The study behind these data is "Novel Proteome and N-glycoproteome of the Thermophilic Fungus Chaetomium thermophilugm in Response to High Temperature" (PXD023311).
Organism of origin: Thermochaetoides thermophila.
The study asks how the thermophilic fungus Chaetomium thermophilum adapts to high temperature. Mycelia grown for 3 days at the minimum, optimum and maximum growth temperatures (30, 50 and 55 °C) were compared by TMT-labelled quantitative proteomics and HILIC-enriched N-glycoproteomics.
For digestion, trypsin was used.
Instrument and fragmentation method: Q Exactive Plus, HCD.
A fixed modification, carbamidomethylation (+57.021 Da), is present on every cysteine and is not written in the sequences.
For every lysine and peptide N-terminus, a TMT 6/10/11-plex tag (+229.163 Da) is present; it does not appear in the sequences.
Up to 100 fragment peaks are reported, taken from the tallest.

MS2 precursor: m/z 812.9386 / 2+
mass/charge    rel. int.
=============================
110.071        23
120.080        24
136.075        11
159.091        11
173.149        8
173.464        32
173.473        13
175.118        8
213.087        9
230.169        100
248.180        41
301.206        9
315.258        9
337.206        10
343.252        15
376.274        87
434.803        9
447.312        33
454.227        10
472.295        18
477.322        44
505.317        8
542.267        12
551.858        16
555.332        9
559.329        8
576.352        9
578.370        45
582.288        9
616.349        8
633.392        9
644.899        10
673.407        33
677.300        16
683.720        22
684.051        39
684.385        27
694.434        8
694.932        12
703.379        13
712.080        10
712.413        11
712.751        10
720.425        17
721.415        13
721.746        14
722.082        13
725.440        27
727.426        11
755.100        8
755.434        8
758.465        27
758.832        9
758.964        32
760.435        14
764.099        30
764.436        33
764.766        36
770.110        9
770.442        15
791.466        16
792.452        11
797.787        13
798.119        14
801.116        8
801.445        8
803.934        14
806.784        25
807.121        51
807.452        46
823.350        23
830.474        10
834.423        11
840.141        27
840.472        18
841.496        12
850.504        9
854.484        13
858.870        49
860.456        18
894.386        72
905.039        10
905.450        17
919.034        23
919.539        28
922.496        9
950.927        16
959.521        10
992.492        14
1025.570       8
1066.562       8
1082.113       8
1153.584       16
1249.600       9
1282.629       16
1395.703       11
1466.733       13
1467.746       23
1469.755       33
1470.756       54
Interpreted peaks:
* 159.091 = Imm-W
* 230.169 = tag ion
* 315.258 = a1
* 343.252 = b1
* 376.274 = y1
* 447.312 = y2
* 472.295 = b2
* 559.329 = b3
* 616.349 = b4
* 633.392 = y3
* 703.379 = b5
* 720.425 = y4
* 791.466 = y5
* 803.934 = p-H2O²⁺
* 834.423 = b6
* 905.450 = b7
* 922.496 = y6
* 992.492 = b8
* 1066.562 = y8
* 1153.584 = y9
* 1249.600 = b10
* 1282.629 = y10
Leading candidate: LESGSMASWAK (prob. 99%)
PTMs: only the fixed ones | Bonds covered: 10 of 10 | Protein match: Putative GTPase activating protein (CTHT_0054710, G0SBT4) | Position in protein: 178-188 | Neutral mass: 1623.863 Da | Stretches of unproven order: none